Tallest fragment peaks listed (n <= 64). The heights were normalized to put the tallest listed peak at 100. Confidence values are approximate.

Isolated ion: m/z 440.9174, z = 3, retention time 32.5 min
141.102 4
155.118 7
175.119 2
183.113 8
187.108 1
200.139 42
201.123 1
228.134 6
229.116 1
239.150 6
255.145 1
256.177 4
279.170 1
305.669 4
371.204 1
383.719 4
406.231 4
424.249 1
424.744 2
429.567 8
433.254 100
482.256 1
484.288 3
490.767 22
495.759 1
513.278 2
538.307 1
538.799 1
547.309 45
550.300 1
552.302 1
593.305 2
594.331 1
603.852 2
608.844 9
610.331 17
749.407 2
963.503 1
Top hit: NILDVRPPSGPR, 99%
Modifications: none | Molecular formula: C57H97N19O17 | Calculated mass: 1319.7310 Da | Cleavages seen: 8 of 11
What each peak is:
141.102 4 n/a
155.118 7 n/a
175.119 2 y1+
183.113 8 n/a
187.108 1 n/a
200.139 42 a2+
201.123 1 internal-LD-CO
228.134 6 b2+
229.116 1 internal-LD
239.150 6 n/a
255.145 1 y2-NH3+
256.177 4 internal-VR
279.170 1 n/a
305.669 4 y6++
371.204 1 internal-DVR
383.719 4 y7++
406.231 4 n/a
424.249 1 y8-H2O++
424.744 2 y8-NH3++
429.567 8 n/a
433.254 100 y8++
482.256 1 y9-NH3++
484.288 3 internal-LDVR
490.767 22 y9++
495.759 1 n/a
513.278 2 y5+
538.307 1 y10-H2O++
538.799 1 y10-NH3++
547.309 45 y10++
550.300 1 n/a
552.302 1 n/a
593.305 2 y6-NH3+
594.331 1 n/a
603.852 2 y11++
608.844 9 n/a
610.331 17 y6+
749.407 2 y7-NH3+
963.503 1 y9-NH3+

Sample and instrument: Sample details: run type: standard. Peptide fragmentation: HCD. Source: synthetic peptides.